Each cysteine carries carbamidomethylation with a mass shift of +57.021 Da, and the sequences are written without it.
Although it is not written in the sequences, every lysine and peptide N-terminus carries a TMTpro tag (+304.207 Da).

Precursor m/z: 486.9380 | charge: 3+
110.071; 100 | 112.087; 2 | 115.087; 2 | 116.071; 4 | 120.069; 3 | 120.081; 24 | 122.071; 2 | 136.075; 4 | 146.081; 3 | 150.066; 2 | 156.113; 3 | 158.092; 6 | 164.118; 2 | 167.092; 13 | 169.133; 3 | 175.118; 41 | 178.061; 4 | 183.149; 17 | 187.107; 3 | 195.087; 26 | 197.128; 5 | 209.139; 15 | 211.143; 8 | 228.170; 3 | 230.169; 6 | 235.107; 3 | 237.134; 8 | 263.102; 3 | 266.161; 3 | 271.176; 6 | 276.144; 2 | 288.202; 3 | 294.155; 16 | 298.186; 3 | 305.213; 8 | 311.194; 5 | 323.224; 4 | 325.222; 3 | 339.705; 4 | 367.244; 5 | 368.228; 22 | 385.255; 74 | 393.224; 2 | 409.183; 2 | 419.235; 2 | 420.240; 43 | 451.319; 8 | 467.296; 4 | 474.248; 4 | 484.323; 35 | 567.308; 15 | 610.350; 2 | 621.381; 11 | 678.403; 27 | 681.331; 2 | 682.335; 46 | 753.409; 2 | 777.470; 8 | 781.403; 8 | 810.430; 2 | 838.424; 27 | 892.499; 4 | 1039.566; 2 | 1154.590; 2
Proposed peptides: {"N[Deamidated]FDVGHVPIR": "99%"}
PTMs: deamidation on N1 | Formula: C60[13C]7H104N16[15N]2O18 | Monoisotopic mass: 1457.7952 Da | Mass error: -2.0 ppm | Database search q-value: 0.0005 | Source protein: Methionine aminopeptidase 2 (METAP2, P50579) | Location: 386-395 | Measured neutral mass: 1457.792 Da
Peak labels: 110.071 -> imm. H, 112.087 -> imm. R-17, 120.081 -> imm. F, 158.092 -> y1-17, 167.092 -> int. GH-28, 169.133 -> int. VP-28, 175.118 -> y1, 183.149 -> int. PI-28, 195.087 -> int. GH, 197.128 -> int. VP, 209.139 -> int. HV-28, 211.143 -> int. PI, 235.107 -> int. FD-28, 237.134 -> int. HV, 263.102 -> int. FD, 271.176 -> y2-17, 288.202 -> y2, 294.155 -> int. VGH, 305.213 -> whole tag, 311.194 -> y5^2, 339.705 -> y6^2, 367.244 -> y3-18, 368.228 -> y3-17, 385.255 -> y3, 393.224 -> int. VGHV, 409.183 -> int. DVGH, 420.240 -> b1, 467.296 -> y4-17, 484.323 -> y4, 567.308 -> b2, 621.381 -> y5, 678.403 -> y6, 682.335 -> b3, 753.409 -> a4, 777.470 -> y7, 781.403 -> b4, 810.430 -> a5, 838.424 -> b5, 892.499 -> y8, 1039.566 -> y9

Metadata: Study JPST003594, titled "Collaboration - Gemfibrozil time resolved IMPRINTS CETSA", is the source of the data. The sample was prepared from Homo sapiens. Conditions of this sample: strain: PC3; fraction: 7. The digest was prepared with trypsin. Acquisition details: instrument Q Exactive, fragmentation HCD.